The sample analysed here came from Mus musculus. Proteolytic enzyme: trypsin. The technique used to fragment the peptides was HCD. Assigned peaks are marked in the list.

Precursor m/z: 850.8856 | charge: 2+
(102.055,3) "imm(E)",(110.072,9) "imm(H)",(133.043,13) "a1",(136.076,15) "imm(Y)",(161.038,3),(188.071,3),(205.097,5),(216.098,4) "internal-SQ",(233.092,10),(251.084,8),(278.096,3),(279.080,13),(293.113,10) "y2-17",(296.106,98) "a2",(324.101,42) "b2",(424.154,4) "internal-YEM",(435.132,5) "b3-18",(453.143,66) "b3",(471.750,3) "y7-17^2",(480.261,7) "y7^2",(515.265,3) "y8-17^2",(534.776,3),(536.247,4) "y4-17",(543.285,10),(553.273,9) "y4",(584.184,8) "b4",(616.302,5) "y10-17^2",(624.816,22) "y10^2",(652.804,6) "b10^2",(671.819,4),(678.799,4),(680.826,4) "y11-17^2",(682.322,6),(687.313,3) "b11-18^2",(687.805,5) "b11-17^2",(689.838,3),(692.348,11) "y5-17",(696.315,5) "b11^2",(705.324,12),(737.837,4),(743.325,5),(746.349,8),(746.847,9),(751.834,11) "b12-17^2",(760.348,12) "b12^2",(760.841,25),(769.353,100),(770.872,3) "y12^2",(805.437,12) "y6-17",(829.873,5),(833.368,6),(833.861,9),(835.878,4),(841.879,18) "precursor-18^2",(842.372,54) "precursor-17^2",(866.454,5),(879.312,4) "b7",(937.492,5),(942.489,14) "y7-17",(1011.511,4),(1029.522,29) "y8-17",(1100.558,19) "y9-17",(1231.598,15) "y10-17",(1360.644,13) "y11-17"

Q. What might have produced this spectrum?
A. C[Carbamidomethyl]YEMASHLRRSQY
Chance of being right: 99%

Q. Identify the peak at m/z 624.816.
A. The peak at m/z 624.816 comes from y10^2, that is, the last 10 residues (MASHLRRSQY), charge 2+.

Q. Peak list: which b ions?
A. b2, b3, b4, b7, b10, b11 and b12.

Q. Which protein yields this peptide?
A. Profilin-1 (Pfn1, P62962), residues 128 to 140.